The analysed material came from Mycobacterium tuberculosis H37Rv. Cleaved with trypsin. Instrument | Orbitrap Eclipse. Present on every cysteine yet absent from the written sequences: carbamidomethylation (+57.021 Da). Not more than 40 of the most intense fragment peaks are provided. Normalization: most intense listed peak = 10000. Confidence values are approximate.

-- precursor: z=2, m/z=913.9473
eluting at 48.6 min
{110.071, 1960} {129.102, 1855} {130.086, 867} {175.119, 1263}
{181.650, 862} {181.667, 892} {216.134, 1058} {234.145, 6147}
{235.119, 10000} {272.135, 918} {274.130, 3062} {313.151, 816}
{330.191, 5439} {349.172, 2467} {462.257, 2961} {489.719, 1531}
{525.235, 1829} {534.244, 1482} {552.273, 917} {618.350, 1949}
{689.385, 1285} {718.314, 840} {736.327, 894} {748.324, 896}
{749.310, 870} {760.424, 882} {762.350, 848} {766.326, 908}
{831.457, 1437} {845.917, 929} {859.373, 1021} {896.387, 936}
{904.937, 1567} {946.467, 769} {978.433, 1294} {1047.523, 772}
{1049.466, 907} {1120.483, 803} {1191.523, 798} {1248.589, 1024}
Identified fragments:
imm H: 110.071
y1-H2O: 129.102
y1-NH3: 130.086
y2-H2O: 216.134
y2: 234.145
b2: 235.119
b3-H2O: 274.130
internal-PGGT: 313.151
y3: 349.172
y4: 462.257
b10-H2O 2+: 489.719
b11-H2O 2+: 525.235
b11 2+: 534.244
y6: 618.350
y7: 689.385
y8: 760.424
b8-H2O: 762.350
y9: 831.457
p-H2O 2+: 904.937
y10: 946.467
b10-H2O: 978.433
y11: 1047.523
b11-H2O: 1049.466
b12-H2O: 1120.483
b13-H2O: 1191.523
Best match: HPGGTTTQTDAAAGVLDSK 0.99
Calculated mass: 1825.8806 Da
Matched intensity: 73%
Cleavages seen: 10 of 18
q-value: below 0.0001
Species: Mycobacterium tuberculosis
Order taken from the database: H1-P2, G3-Q8, G14-V15, S18-K19